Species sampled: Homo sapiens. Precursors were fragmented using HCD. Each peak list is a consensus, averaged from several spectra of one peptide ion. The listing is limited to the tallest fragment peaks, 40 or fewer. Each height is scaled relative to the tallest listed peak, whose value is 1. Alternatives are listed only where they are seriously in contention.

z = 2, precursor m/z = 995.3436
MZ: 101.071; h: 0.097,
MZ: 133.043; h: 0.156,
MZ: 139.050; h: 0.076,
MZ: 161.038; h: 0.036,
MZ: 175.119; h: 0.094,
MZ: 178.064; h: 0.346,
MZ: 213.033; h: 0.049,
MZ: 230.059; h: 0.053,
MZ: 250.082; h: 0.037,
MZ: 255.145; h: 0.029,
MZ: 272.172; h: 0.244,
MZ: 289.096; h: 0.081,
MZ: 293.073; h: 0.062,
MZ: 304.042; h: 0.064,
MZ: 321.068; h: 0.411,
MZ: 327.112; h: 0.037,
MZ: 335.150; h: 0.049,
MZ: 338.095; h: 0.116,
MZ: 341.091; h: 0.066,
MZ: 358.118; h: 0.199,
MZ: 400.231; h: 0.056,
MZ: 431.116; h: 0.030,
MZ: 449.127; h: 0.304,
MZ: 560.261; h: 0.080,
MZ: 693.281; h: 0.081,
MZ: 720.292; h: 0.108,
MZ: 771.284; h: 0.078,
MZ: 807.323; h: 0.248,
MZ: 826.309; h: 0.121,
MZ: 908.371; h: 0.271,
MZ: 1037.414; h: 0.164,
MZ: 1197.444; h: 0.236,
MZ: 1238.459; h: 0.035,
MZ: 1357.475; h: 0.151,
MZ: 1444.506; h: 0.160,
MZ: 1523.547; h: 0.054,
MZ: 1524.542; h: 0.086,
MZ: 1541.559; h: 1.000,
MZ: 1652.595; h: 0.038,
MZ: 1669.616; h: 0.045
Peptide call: C[+57.0215]C[+57.0215]QPSC[+57.0215]C[+57.0215]ETSC[+57.0215]C[+57.0215]QPR
Reliability: 99%
Lower-ranked matches: none in contention
Formula: C71H116N26O29S6
Theoretical neutral mass: 1988.6726 Da
Backbone bonds with an ion: 13 of 14
Protein: Keratin-associated protein 1-5 (KRTAP1-5, Q9BYS1)
Location: 24-38
Ions assigned:
MZ: 101.071; h: 0.097; ion: immonium Q,
MZ: 133.043; h: 0.156; ion: a1,
MZ: 139.050; h: 0.076; ion: ?,
MZ: 161.038; h: 0.036; ion: ?,
MZ: 175.119; h: 0.094; ion: y1,
MZ: 178.064; h: 0.346; ion: ?,
MZ: 213.033; h: 0.049; ion: ?,
MZ: 230.059; h: 0.053; ion: ?,
MZ: 250.082; h: 0.037; ion: ?,
MZ: 255.145; h: 0.029; ion: y2-NH3,
MZ: 272.172; h: 0.244; ion: y2,
MZ: 289.096; h: 0.081; ion: internal-C[+57.0215]Q,
MZ: 293.073; h: 0.062; ion: a2,
MZ: 304.042; h: 0.064; ion: ?,
MZ: 321.068; h: 0.411; ion: b2,
MZ: 327.112; h: 0.037; ion: ?,
MZ: 335.150; h: 0.049; ion: ?,
MZ: 338.095; h: 0.116; ion: ?,
MZ: 341.091; h: 0.066; ion: ?,
MZ: 358.118; h: 0.199; ion: ?,
MZ: 400.231; h: 0.056; ion: y3,
MZ: 431.116; h: 0.030; ion: b3-H2O,
MZ: 449.127; h: 0.304; ion: b3,
MZ: 560.261; h: 0.080; ion: y4,
MZ: 693.281; h: 0.081; ion: ?,
MZ: 720.292; h: 0.108; ion: y5,
MZ: 771.284; h: 0.078; ion: y12++,
MZ: 807.323; h: 0.248; ion: y6,
MZ: 826.309; h: 0.121; ion: y13-H2O++,
MZ: 908.371; h: 0.271; ion: y7,
MZ: 1037.414; h: 0.164; ion: y8,
MZ: 1197.444; h: 0.236; ion: y9,
MZ: 1238.459; h: 0.035; ion: ?,
MZ: 1357.475; h: 0.151; ion: y10,
MZ: 1444.506; h: 0.160; ion: y11,
MZ: 1523.547; h: 0.054; ion: y12-H2O,
MZ: 1524.542; h: 0.086; ion: y12-NH3,
MZ: 1541.559; h: 1.000; ion: y12,
MZ: 1652.595; h: 0.038; ion: y13-NH3,
MZ: 1669.616; h: 0.045; ion: y13